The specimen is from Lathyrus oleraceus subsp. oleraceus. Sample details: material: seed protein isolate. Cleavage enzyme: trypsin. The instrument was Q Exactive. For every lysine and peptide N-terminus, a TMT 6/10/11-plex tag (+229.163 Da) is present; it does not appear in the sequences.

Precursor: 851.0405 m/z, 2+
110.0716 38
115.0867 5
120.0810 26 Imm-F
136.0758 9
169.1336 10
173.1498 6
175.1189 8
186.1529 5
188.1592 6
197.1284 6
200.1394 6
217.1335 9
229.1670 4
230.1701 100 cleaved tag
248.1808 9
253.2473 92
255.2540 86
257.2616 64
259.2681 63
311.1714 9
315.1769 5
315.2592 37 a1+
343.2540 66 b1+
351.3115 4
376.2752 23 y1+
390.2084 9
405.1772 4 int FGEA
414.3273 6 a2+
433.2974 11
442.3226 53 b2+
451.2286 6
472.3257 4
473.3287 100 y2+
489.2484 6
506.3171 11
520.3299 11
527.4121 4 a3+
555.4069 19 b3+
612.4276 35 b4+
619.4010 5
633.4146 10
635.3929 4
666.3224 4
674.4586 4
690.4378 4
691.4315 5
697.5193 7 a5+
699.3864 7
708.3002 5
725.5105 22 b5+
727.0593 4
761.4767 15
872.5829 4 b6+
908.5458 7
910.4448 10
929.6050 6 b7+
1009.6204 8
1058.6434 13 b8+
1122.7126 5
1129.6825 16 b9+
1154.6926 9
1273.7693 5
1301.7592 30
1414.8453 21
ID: IVIGLFGEAVPK
Match confidence: 99%
Alternatives: none in contention
PTMs: only the fixed ones; Explained intensity: 45%; Bonds covered: 11 of 11; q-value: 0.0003; Organism: Pisum sativum; Measured neutral mass: 1700.066 Da; Order not fixed by the main ion series: none